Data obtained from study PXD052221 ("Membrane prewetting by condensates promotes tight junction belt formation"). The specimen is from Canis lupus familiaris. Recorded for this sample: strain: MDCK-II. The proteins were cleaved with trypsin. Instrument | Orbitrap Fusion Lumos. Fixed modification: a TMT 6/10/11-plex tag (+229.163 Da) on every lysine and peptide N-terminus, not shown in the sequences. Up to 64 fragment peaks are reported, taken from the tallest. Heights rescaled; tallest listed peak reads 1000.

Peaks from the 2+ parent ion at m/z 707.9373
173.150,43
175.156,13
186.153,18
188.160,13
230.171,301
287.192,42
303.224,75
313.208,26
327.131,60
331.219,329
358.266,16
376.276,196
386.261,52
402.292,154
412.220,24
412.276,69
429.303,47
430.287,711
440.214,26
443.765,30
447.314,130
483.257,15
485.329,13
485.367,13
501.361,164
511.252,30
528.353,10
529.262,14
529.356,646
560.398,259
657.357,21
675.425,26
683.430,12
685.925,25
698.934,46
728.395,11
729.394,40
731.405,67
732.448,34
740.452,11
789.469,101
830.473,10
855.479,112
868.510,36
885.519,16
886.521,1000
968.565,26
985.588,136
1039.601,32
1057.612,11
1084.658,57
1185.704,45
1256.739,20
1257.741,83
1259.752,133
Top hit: TVVPGGDLAK, 99%
Mods: only the fixed ones
Calculated monoisotopic mass: 1413.8597 Da
Ions assigned:
  230.171 cleaved tag
  303.224 a1+
  327.131 int. PGGD
  331.219 b1+
  358.266 y1-H2O+
  376.276 y1+
  402.292 a2+
  412.276 b2-H2O+
  429.303 y2-H2O+
  430.287 b2+
  440.214 int. PGGDL
  443.765 y7++
  447.314 y2+
  501.361 a3+
  511.252 int. PGGDLA
  529.356 b3+
  560.398 y3+
  675.425 y4+
  683.430 b5+
  698.934 p-H2O++
  732.448 y5+
  740.452 b6+
  789.469 y6+
  855.479 b7+
  868.510 y7-H2O+
  886.521 y7+
  968.565 b8+
  985.588 y8+
  1039.601 b9+
  1084.658 y9+